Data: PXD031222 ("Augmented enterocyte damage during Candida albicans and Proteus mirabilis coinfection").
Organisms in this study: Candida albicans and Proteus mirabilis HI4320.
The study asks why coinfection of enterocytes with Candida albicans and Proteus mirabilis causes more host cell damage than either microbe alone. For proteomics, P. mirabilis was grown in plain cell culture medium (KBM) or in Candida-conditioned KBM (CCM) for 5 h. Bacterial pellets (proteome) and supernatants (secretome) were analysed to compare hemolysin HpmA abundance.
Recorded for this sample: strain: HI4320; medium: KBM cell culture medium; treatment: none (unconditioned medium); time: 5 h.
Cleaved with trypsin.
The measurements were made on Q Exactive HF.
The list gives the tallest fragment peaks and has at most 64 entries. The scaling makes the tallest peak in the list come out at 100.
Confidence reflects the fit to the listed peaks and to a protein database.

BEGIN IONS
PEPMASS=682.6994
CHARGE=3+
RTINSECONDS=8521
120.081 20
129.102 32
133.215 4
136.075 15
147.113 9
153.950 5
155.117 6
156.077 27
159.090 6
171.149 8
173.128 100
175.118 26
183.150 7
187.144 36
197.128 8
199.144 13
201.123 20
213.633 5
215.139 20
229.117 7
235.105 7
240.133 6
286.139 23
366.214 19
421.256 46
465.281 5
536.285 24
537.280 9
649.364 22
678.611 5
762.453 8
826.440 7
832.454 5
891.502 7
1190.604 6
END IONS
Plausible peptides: {"TVGDLLKENNAEIIN[Deamidated]FVR": "90%"}
Modified residues: deamidation on N15
Chemical formula: C90H148N24O30
Bond coverage: 8 of 17
Species: Proteus mirabilis
Order not fixed by the main ion series: T1-V2, G3-E8, N9-A11, F16-V17
Peak identities: 175.118 is y1; 421.256 is y3; 536.285 is y4; 649.364 is y5; 762.453 is y6; 891.502 is y7; 1190.604 is y10; 201.123 is b2; 240.133 is b3-18; 173.128 is a2; 229.117 is internal DL; 286.139 is internal GDL; 120.081 is immonium F